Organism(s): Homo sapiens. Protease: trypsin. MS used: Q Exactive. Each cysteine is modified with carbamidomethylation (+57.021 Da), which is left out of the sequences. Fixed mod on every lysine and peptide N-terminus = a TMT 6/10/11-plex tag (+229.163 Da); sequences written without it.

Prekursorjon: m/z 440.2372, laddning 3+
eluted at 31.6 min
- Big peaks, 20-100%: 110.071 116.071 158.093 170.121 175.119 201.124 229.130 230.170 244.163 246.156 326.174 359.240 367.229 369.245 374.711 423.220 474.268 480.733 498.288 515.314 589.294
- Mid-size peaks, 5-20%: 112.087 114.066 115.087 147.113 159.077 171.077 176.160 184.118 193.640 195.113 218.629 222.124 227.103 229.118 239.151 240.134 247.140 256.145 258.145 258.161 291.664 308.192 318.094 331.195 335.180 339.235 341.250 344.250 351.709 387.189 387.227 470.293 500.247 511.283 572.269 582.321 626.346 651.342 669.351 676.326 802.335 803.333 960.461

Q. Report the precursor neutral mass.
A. That works out to 1317.690 Da: (m/z − 1.00728) × 3.

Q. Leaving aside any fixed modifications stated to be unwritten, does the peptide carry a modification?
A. Yes, the peptide has deamidation on N5.

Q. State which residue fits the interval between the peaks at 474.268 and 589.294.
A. Gap 115.026: asparagine (N) with deamidation, residue mass 115.027.

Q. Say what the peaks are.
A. {"immonium R-NH3": 112.087, "y(1)-NH3": 158.093, "y(1)": 175.119, "b(1)²⁺": 193.640, "int. DI-CO": 201.124, "int. DI": 229.118, "y(2)-NH3": 229.130, "tag ion": 230.170, "y(2)": 246.156, "b(2)²⁺": 258.161, "int. SN[+0.9840]D": 318.094, "y(3)": 359.240, "b(5)²⁺": 423.220, "y(4)": 474.268, "b(6)²⁺": 480.733, "b(2)-NH3": 498.288, "b(2)": 515.314, "y(5)-NH3": 572.269, "y(5)": 589.294, "b(3)-NH3": 626.346, "y(6)": 676.326, "b(6)": 960.461}

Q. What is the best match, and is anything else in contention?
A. REQSN[+0.9840]DIAR
Estimated confidence: very high
Close rivals: none close

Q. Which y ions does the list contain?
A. y1, y2, y3, y4, y5 and y6.

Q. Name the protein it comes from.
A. Chromobox protein homolog 5 (CBX5, P45973), residues 107 to 115.

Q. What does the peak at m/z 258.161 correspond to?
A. m/z: 258.161 | Ion: b(2)²⁺ | Description: the first 2 residues (RE), charge 2+